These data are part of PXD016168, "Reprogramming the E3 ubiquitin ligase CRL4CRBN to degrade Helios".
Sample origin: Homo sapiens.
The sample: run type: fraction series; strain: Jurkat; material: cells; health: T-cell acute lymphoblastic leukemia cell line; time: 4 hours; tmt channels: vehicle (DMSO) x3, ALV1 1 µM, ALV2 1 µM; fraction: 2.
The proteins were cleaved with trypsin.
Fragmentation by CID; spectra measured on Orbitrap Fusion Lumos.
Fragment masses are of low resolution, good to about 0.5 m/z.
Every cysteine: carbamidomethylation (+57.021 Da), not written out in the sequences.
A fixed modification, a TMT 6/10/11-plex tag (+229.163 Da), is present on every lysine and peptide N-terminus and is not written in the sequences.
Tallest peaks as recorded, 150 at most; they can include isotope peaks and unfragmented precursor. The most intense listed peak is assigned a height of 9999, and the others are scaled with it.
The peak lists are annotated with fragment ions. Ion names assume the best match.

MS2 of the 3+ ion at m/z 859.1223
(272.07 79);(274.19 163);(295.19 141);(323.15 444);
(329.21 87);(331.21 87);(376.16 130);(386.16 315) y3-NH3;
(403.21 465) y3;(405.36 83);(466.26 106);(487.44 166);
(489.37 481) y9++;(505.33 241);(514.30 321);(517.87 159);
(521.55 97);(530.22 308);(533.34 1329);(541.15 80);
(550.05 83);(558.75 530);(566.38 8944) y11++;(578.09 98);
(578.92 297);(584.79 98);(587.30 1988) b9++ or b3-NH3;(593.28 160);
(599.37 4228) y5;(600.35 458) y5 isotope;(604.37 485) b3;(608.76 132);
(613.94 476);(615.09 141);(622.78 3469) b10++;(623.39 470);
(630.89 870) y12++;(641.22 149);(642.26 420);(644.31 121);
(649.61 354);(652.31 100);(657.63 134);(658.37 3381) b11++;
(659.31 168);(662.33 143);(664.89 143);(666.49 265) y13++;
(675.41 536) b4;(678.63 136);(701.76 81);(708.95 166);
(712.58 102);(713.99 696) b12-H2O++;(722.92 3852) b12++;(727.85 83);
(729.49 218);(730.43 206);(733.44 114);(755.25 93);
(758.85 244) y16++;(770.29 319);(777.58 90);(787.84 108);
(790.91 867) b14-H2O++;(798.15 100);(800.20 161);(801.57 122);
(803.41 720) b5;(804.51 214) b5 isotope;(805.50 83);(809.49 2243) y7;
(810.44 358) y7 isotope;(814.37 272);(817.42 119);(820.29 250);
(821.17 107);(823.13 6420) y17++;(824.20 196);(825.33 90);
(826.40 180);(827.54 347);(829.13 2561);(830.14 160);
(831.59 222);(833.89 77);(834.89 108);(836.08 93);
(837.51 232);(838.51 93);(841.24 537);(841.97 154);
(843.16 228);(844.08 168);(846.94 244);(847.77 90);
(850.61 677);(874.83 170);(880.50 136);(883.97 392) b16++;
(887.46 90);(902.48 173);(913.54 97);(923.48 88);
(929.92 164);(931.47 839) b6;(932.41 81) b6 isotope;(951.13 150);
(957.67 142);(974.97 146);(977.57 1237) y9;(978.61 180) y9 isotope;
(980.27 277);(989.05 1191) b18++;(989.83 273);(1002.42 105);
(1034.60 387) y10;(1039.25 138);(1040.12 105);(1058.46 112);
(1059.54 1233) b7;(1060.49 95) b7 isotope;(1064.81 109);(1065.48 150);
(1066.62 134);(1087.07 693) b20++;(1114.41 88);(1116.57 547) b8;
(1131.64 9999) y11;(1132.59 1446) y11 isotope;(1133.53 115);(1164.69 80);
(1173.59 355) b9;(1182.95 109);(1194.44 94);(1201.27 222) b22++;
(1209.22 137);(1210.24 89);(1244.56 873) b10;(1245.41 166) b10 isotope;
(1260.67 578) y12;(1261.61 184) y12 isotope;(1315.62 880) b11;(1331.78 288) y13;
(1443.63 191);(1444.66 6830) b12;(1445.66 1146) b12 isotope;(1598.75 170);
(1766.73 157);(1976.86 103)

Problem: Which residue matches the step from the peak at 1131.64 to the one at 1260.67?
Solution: Delta = 129.03; match: glutamate (E) (residue mass 129.04).

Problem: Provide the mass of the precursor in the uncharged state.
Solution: 2574.345 Da; that is (m/z − 1.00728) times 3.

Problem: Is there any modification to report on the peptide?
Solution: No, there is none to report.

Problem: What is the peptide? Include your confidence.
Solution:
1. TCIAQQQGGAAEPGPAPIPVEVR: 0.99

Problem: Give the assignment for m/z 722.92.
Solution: Identity of m/z 722.92: b12++ - the first 12 residues (TCIAQQQGGAAE), charge 2+.

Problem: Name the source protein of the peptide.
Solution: Leucine-rich repeat-containing protein 14 (LRRC14, Q15048), residues 146 to 168.

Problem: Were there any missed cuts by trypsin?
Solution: Missed sites: 0.